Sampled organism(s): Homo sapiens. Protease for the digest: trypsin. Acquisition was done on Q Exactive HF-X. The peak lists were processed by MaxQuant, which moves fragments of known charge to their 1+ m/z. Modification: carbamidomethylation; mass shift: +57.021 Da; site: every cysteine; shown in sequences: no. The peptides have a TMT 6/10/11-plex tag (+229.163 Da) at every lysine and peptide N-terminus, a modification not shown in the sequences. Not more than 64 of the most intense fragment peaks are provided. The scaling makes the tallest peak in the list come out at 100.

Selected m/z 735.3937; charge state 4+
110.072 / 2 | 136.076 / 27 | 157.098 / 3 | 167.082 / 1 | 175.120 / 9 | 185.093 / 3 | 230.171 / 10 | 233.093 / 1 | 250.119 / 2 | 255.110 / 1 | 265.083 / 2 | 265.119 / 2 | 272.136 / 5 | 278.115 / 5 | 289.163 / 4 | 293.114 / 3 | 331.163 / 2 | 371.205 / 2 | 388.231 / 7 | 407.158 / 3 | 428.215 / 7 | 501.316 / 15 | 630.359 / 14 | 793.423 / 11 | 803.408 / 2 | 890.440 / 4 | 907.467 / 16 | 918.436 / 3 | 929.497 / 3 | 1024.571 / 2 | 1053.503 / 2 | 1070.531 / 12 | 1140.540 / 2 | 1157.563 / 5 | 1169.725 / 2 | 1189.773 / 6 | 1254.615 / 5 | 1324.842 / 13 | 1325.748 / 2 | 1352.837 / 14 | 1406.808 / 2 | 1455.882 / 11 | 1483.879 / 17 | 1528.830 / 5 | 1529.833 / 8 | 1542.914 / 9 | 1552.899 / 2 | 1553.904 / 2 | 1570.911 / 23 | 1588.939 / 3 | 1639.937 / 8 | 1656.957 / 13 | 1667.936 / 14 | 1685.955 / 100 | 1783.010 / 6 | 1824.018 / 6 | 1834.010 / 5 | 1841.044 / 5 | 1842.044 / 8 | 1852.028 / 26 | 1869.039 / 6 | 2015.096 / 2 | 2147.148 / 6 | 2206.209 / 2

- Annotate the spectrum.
  175.120 y1, 289.163 y2, 388.231 y3, 501.316 y4, 630.359 y5, 793.423 y6, 907.467 y7, 1070.531 y8, 1157.563 y9, 1254.615 y10, 1189.773 b4, 1352.837 b5, 1483.879 b6, 1570.911 b7, 1869.039 b10, 272.136 y2-NH3, 371.205 y3-NH3, 890.440 y7-NH3, 1053.503 y8-NH3, 1140.540 y9-NH3, 1552.899 b7-H2O, 1667.936 b8-NH3, 1852.028 b10-NH3, 1324.842 a5, 1455.882 a6, 1542.914 a7, 1841.044 a10, 157.098 internal-PS-CO, 167.082 internal-PS-H2O, 185.093 internal-PS, 250.119 internal-NY-CO, 265.119 internal-YE-CO, 278.115 internal-NY, 293.114 internal-YE, 407.158 internal-NYE, 136.076 imm Y, 230.171 cleaved tag, 1553.904 b7-H2O 13C, 1842.044 a10 13C

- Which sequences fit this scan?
  1) MKKNYMSNPSYNYEIVNR - firm, 99%

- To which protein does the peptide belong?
  Cytoplasmic dynein 1 heavy chain 1 (DYNC1H1, Q14204), residues 3367 to 3384.

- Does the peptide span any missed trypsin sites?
  2: after K2 and K3.

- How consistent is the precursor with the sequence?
  We calculate m/z 735.3935, so the error is +0.3 ppm.